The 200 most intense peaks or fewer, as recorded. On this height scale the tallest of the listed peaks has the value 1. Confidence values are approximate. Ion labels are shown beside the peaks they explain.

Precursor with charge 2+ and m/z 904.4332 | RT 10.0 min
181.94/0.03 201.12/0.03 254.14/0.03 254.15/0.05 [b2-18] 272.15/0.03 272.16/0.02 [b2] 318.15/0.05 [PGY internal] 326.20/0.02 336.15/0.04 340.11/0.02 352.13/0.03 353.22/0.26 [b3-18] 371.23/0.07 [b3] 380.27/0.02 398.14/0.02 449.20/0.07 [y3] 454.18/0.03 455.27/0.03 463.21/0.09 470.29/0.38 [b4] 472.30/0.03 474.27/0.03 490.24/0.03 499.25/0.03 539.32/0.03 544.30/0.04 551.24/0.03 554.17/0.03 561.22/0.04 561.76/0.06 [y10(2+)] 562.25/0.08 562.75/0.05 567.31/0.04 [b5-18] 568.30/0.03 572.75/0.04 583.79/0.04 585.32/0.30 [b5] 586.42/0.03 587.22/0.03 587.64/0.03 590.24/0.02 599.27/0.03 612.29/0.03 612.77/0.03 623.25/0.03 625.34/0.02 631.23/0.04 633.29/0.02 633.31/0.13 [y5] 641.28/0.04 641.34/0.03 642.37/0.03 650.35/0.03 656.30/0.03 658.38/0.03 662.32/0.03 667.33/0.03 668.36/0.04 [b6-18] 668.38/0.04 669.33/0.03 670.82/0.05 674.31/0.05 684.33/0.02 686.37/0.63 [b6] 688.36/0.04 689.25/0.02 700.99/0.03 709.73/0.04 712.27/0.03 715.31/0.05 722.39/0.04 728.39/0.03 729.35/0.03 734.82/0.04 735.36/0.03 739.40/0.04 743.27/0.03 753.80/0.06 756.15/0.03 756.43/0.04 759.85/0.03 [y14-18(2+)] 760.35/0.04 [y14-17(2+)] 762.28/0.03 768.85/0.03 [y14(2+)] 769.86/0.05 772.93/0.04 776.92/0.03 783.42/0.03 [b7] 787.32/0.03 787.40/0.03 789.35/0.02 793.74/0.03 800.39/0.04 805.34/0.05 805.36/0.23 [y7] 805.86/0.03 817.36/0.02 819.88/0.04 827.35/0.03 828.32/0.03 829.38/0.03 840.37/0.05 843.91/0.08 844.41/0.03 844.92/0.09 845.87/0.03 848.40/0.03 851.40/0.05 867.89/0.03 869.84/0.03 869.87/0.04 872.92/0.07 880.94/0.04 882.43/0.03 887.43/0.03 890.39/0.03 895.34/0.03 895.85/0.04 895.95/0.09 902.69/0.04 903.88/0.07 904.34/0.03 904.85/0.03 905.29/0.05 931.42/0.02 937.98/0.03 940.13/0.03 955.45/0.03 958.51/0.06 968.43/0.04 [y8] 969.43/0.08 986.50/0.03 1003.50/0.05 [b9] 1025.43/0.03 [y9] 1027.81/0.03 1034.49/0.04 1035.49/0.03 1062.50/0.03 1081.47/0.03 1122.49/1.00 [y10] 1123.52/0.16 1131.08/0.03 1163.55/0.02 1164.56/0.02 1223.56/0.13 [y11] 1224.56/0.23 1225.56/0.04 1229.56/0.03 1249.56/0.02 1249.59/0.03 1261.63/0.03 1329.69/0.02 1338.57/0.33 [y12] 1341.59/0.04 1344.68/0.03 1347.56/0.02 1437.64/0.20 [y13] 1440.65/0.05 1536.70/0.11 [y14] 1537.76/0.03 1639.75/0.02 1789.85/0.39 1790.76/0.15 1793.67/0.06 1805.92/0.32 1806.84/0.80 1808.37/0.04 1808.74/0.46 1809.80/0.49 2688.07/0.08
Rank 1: [Carbamidomethyl]-LTVVDTPGYGDAINC[Carbamidomethyl]R [fair, 70%]

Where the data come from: Derived from Mus musculus. Proteolysis was carried out with trypsin. Instrument for these spectra: timsTOF Pro.